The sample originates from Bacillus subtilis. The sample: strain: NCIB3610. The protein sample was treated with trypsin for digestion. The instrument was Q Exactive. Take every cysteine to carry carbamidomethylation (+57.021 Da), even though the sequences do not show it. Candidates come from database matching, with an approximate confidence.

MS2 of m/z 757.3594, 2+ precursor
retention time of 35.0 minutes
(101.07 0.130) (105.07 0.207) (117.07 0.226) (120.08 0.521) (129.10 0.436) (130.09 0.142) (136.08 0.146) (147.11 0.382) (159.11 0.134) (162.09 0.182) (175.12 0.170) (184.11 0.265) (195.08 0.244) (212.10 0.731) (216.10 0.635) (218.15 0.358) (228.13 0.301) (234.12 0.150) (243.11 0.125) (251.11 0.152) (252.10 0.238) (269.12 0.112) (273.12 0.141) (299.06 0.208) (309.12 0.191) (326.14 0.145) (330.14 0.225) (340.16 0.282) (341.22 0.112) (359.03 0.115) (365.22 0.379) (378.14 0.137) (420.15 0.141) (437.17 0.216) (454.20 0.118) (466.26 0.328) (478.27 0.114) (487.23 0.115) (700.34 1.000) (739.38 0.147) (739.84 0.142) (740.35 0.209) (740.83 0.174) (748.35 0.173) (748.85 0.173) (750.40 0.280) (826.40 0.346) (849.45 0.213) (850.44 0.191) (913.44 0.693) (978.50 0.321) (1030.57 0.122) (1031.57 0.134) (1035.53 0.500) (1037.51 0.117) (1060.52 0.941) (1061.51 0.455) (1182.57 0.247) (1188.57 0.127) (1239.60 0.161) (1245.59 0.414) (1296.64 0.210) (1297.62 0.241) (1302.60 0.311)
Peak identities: y13++ 700.34, y9+ 1060.52, b2+ 212.10, y8+ 913.44, immonium F 120.08, y1-H2O+ 129.10, y11+ 1245.59, y1+ 147.11, y3+ 365.22, y2+ 218.15, y7+ 826.40, y4+ 466.26, y12+ 1302.60, internal PGGQ 340.16, a2+ 184.11, b2-NH3+ 195.08, b3-NH3+ 252.10, b5-NH3+ 437.17, b4-NH3+ 309.12, precursor-NH3++ 748.85, precursor-H2O++ 748.35, b3-H2O+ 251.11, y6+ 739.38, b4+ 326.14, y1-NH3+ 130.09, immonium Q 101.07, y10+ 1188.57, internal GGQ 243.11, b5+ 454.20, internal PGGQF 487.23, b3+ 269.12
Rank 1: NPGGQFSSCLTFAK (99%)
PTMs: only the fixed ones
Chemical formula: C66H100N18O21S
Calculated mass: 1512.7031 Da
Explained intensity: 58%
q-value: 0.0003
Protein: Putative phage-related protein YobO (yobO, O34433)
Position in protein: 185-198
Observed mass: 1512.704 Da